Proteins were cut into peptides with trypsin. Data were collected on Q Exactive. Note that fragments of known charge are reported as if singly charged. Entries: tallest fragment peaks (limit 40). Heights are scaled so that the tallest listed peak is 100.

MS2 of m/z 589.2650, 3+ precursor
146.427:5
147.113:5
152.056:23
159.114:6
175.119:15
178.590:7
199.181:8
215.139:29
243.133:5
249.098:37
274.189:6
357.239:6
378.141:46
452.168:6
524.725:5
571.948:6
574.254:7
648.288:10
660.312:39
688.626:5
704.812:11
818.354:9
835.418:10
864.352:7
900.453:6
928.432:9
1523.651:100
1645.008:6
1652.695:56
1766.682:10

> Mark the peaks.
  175.12 y1
  274.19 y2
  660.31 y5
  574.25 y9^2+
  704.81 y11^2+
  1523.65 y12
  1652.70 y13
  243.13 b2
  215.14 a2

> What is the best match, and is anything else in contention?
LEDNFSERDPC[Carbamidomethyl]EVR [secure, 99%]